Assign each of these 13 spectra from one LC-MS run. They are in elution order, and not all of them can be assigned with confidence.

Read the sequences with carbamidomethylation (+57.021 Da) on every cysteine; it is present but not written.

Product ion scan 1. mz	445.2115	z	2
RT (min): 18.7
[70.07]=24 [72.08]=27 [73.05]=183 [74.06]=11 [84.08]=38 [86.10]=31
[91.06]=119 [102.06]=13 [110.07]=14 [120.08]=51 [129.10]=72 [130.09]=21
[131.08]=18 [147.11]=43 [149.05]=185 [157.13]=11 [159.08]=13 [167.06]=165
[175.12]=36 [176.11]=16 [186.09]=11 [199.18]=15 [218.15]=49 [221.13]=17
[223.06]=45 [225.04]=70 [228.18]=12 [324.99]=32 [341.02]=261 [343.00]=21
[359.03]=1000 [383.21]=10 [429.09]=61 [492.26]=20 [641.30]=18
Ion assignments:
- 175.12: y_1
- 383.21: y_3
- 641.30: y_5
- 221.13: a_2
- 74.06: immonium T
- 102.06: immonium E
- 110.07: immonium H
- 120.08: immonium F
Peptide: FTEEAHR
Match probability: 40%
Other contenders: none
Measured neutral mass: 888.408 Da

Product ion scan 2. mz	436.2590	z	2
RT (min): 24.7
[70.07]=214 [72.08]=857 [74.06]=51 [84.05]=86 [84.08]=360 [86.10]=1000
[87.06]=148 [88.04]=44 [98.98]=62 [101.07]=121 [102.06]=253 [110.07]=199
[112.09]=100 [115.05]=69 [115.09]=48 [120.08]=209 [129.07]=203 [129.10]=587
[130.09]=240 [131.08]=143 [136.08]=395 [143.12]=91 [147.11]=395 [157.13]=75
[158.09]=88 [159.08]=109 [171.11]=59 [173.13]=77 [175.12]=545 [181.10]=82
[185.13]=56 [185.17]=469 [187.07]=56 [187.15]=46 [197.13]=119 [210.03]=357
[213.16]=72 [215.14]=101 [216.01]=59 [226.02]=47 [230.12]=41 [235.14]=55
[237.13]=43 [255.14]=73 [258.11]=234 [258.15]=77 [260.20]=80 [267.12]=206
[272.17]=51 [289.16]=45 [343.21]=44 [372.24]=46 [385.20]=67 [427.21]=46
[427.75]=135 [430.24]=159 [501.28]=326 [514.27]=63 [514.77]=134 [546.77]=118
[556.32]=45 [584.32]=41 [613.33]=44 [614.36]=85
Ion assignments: no assignments
Peptide: unassigned
Measured neutral mass: 870.503 Da

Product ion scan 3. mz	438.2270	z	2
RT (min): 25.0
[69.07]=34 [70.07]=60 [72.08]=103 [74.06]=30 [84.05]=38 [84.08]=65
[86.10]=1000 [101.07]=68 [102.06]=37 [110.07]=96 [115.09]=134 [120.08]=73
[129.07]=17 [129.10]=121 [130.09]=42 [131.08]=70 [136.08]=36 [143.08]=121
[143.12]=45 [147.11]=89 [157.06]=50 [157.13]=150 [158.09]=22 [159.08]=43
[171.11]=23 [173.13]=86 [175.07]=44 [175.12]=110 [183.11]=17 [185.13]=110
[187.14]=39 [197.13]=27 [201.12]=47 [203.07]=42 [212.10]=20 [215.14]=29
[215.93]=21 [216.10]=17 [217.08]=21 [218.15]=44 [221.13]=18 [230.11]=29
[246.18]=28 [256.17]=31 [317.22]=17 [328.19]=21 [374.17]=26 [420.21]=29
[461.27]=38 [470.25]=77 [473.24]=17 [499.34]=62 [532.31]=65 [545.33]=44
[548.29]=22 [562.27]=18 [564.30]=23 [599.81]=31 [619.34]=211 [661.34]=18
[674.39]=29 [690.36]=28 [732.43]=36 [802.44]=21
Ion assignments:
- 147.11: y_1
- 218.15: y_2
- 317.22: y_3
- 545.33: y_5
- 203.07: b_2
- 129.10: y_1-H2O
- 130.09: y_1-NH3
- 201.12: y_2-NH3
- 328.19: y_6-H2O++
- 175.07: a_2
- 72.08: immonium V
- 84.05: immonium Q-NH3
- 84.08: immonium K-NH3
- 86.10: immonium L/I
- 101.07: immonium Q
Peptide: SDQDLVAK
Match probability: 75%
Other contenders: TNDEVAVK [5%]
Another sequence also explains some of the peaks.
Measured neutral mass: 874.439 Da

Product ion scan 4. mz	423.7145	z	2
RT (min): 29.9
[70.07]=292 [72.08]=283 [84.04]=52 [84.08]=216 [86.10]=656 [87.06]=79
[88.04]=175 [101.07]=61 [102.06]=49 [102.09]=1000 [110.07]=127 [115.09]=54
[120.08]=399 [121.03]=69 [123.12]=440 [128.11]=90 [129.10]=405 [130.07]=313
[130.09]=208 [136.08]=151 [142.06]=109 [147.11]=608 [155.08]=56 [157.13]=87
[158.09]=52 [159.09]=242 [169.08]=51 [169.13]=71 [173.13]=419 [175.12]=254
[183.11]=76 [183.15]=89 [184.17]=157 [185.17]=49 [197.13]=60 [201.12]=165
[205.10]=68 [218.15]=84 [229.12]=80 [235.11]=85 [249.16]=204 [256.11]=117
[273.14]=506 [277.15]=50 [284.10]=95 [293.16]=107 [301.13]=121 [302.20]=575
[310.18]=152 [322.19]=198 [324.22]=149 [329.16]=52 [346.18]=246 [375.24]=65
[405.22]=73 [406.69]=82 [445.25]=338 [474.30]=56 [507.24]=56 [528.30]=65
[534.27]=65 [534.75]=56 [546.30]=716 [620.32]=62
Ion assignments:
- 175.12: y_1
- 346.18: y_3
- 445.25: y_4
- 546.30: y_5
- 301.13: b_2
- 158.09: y_1-NH3
- 329.16: y_3-NH3
- 284.10: b_2-NH3
- 87.06: a_1
- 273.14: a_2
- 72.08: immonium V
- 159.09: immonium W
Peptide: NWTVGNR
Match probability: 65%
Other contenders: none
Measured neutral mass: 845.414 Da

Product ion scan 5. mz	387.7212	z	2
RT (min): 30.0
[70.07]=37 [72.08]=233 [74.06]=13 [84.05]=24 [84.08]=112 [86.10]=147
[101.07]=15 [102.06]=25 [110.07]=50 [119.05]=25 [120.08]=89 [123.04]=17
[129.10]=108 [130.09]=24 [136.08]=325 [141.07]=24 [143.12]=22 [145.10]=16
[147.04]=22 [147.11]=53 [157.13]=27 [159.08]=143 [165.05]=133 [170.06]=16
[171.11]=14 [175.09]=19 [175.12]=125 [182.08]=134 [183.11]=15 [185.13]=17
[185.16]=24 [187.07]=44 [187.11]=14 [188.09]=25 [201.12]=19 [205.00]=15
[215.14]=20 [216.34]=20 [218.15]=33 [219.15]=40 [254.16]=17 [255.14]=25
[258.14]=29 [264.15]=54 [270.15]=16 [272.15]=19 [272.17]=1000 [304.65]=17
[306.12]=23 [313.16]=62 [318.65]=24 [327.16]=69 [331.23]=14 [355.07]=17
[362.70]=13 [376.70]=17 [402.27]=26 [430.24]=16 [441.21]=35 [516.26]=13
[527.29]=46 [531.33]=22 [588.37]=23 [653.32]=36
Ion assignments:
- 147.11: y_1
- 218.15: y_2
- 331.23: y_3
- 402.27: y_4
- 588.37: y_6
- 187.07: b_2
- 129.10: y_1-H2O
- 130.09: y_1-NH3
- 201.12: y_2-NH3
- 159.08: a_2
- 72.08: immonium V
- 84.08: immonium K-NH3
- 86.10: immonium L/I
Peptide: DASVALAK
Match probability: 85%
Other contenders: none
Molecular formula: C33H59N9O12
Bond coverage: 5 of 7
Measured neutral mass: 773.428 Da
Order not fixed by the main ion series: D1-A2, S3-V4

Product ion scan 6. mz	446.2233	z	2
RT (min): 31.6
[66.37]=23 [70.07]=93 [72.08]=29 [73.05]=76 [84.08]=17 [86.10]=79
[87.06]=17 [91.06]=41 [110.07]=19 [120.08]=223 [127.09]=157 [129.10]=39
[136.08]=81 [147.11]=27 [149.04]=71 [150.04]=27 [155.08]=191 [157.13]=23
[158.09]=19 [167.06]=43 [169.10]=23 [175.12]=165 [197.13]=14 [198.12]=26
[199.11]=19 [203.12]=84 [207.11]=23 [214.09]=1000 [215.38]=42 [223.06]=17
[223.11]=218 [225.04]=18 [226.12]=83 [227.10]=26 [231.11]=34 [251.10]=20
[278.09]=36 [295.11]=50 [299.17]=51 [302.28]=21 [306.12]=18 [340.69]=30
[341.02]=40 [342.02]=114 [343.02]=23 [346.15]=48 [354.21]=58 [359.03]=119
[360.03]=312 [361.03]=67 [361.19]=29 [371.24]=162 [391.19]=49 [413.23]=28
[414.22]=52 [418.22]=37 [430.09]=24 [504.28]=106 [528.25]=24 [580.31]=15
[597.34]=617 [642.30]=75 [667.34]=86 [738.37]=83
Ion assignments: no assignments
Peptide: no confident match
Measured neutral mass: 890.432 Da
Part of the spectrum fits: GPAYLTDR, charge 2, m/z 446.73; its peaks: b_2 155.08, y_1 175.12, b_3 226.12, y_3 391.19, y_4 504.28, y_5 667.34, y_6 738.37

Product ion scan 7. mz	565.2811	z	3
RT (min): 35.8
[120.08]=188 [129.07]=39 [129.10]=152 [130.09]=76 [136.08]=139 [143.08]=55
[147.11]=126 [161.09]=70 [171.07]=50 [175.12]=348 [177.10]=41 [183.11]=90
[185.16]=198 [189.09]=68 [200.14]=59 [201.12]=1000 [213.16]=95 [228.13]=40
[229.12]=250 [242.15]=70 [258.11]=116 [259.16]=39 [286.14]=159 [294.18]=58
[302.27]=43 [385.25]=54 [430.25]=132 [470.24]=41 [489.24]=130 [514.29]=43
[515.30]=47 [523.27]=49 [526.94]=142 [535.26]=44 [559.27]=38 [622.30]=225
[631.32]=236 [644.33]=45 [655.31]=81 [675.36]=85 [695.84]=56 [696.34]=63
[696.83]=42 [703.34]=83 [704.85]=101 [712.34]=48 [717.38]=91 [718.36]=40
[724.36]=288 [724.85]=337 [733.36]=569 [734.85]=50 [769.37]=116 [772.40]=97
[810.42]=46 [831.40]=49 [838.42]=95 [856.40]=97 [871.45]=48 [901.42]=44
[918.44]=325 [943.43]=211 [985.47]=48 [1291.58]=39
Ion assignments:
- 175.12: y_1
- 259.16: y_4++
- 430.25: y_7++
- 523.27: y_9++
- 631.32: y_11++
- 704.85: y_12++
- 470.24: y_12+++
- 733.36: y_13++
- 489.24: y_13+++
- 526.94: y_14+++
- 229.12: b_2
- 286.14: b_3
- 695.84: y_12-H2O++
- 696.34: y_12-NH3++
- 724.36: y_13-H2O++
- 724.85: y_13-NH3++
- 201.12: a_2
- 120.08: immonium F
Peptide: DLGFSEADRGESVRR
Match probability: 90%
Other contenders: none
Molecular formula: C69H112N24O26
Bond coverage: 8 of 14
Measured neutral mass: 1692.821 Da
Order not fixed by the main ion series: S5-E6, A7-D8, R9-E11, S12-R14
Further peaks fit a co-eluting peptide: STSSFSCLSR, charge 2, m/z 566.26; its peaks: b_2 189.09, y_5 622.30, y_6 769.37, y_7 856.40, y_8 943.43

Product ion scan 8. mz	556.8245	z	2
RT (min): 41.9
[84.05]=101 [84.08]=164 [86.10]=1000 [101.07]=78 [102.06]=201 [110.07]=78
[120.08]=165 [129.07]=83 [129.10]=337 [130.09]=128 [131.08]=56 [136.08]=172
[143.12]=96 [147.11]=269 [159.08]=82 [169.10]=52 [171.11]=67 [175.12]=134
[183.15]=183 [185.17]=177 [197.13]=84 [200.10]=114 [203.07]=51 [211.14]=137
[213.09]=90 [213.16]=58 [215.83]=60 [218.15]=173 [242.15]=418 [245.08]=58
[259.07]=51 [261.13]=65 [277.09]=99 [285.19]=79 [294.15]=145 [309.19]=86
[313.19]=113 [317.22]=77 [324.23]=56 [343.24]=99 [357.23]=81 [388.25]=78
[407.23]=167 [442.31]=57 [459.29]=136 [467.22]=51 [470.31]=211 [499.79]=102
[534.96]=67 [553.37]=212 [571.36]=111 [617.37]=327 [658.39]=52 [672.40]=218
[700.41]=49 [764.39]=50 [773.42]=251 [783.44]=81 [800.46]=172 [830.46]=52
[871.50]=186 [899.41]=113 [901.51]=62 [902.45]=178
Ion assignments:
- 147.11: y_1
- 218.15: y_2
- 317.22: y_3
- 388.25: y_4
- 459.29: y_5
- 672.40: y_7
- 800.46: y_8
- 871.50: y_9
- 129.07: b_2
- 242.15: b_3
- 313.19: b_4
- 129.10: y_1-H2O
- 130.09: y_1-NH3
- 783.44: y_8-NH3
- 101.07: a_2
- 285.19: a_4
- 84.05: immonium Q-NH3
- 84.08: immonium K-NH3
- 86.10: immonium L/I
Peptide: AGLAQNVAAVAK
Match probability: 99%
Other contenders: none
Molecular formula: C48H85N15O15
Bond coverage: 9 of 11
Measured neutral mass: 1111.634 Da
Order not fixed by the main ion series: A1-G2, N6-V7
Further peaks fit a co-eluting peptide: RVTITSDEM[+15.9949]PILM[+15.9949]K, charge 3, m/z 555.96; its peaks: y_2 294.15, b_3 357.23, b_4 470.31, b_5 571.36, y_5 617.37, b_6 658.39, b_7 773.42, b_8 902.45

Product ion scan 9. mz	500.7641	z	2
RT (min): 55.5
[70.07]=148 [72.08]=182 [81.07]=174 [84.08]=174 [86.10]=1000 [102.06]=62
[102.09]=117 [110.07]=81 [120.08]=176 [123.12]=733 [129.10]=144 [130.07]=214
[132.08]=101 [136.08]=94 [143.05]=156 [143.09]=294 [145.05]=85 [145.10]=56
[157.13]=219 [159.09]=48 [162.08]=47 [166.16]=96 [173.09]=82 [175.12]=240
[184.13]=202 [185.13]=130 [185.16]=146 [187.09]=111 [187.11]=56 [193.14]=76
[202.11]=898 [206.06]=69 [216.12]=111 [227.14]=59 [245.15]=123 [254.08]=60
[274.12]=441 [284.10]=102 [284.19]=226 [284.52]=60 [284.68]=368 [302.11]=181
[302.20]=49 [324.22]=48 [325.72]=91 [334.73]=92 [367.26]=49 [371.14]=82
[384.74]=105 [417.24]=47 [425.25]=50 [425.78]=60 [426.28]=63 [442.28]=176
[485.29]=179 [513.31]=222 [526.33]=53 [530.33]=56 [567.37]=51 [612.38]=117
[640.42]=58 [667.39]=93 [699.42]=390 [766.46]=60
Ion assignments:
- 175.12: y_1
- 442.28: y_4
- 513.31: y_5
- 612.38: y_6
- 699.42: y_7
- 302.11: b_2
- 425.25: y_4-NH3
- 284.10: b_2-H2O
- 371.14: b_3-H2O
- 274.12: a_2
- 70.07: immonium P
- 72.08: immonium V
- 159.09: immonium W
Peptide: DWSVAPAVR
Match probability: 95%
Other contenders: none
Molecular formula: C45H69N13O13
Bond coverage: 5 of 8
Measured neutral mass: 999.514 Da
Order not fixed by the main ion series: D1-W2, P6-V8
Further peaks fit a co-eluting peptide: IAEGM[+15.9949]DVVHLIER, charge 3, m/z 499.93; its peaks: b_2 185.13, y_3 417.24, y_4 530.33, y_5 667.39, y_6 766.46

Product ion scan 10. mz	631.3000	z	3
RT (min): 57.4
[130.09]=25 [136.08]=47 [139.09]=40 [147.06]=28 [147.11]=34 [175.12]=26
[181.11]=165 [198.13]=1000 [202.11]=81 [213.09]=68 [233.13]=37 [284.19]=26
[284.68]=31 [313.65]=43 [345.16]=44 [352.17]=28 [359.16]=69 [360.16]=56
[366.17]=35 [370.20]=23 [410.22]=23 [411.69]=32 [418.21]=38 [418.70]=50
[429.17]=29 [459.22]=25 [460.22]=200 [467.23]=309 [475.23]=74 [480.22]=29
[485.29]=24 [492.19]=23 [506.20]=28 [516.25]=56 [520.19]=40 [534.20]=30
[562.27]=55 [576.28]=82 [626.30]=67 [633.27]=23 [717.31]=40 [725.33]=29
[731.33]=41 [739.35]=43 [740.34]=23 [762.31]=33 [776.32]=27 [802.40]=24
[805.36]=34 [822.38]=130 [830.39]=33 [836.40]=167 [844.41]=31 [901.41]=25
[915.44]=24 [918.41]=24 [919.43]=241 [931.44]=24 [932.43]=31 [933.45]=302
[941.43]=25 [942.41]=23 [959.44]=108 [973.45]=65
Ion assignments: no assignments
Peptide: unidentified
Measured neutral mass: 1890.878 Da

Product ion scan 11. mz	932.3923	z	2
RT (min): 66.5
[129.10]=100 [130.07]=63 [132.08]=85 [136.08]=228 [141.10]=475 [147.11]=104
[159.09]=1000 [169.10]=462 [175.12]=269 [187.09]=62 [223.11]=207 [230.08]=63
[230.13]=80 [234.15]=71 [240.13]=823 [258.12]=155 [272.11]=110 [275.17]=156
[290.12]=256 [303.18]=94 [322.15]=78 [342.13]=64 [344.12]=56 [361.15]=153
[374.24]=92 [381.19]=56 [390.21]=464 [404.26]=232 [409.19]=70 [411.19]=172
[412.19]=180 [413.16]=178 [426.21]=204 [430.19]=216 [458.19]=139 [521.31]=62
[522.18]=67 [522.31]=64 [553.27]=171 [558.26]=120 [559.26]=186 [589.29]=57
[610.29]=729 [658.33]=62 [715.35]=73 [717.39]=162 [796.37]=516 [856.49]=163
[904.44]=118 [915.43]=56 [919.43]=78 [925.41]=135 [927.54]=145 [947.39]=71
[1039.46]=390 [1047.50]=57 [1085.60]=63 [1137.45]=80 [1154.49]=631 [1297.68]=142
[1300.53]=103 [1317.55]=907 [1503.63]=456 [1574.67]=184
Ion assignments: no assignments
Peptide: no reliable match
Measured neutral mass: 1862.770 Da

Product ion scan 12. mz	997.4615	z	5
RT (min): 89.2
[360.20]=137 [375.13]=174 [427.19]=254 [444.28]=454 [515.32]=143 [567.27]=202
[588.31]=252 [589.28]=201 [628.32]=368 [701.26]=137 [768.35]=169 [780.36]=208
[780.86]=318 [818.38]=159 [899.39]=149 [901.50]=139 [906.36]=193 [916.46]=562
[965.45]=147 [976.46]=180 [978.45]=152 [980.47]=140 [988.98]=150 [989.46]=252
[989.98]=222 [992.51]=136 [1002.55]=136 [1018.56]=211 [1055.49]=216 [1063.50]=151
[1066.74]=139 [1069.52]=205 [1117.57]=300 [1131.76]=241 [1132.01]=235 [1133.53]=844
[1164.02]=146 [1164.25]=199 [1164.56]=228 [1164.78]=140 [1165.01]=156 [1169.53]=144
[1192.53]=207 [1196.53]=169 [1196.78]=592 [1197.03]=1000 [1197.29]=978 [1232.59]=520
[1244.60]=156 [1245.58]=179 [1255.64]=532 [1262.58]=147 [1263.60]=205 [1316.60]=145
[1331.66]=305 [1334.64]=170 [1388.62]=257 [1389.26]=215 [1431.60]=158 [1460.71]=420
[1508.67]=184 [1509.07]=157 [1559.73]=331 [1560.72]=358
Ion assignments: no assignments
Peptide: no confident match
Measured neutral mass: 4982.271 Da

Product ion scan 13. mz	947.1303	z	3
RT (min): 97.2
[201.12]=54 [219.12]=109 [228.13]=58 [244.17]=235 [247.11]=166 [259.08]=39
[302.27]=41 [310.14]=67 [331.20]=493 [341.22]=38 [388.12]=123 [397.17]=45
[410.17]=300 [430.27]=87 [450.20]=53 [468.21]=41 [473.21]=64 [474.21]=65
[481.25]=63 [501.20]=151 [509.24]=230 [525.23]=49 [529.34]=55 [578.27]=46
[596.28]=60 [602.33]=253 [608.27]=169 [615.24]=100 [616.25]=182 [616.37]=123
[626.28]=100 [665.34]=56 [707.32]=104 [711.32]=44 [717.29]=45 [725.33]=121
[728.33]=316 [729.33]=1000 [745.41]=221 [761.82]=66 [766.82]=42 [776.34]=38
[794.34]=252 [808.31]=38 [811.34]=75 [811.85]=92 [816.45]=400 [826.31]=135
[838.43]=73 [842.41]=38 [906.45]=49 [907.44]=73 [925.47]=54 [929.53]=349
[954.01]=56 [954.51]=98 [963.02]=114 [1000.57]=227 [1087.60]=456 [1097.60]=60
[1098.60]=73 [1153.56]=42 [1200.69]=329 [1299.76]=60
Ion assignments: no assignments
Peptide: no peptide assigned
Measured neutral mass: 2838.369 Da

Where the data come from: The sample analysed here came from Ectocarpus siliculosus. Recorded for this sample: strain: Ec32; material: histones from isolated nuclei; extract: acid-extracted histones, SDS-PAGE gel band, protease digest. Proteins were proteolysed with trypsin. Acquisition: HCD on Q Exactive HF-X.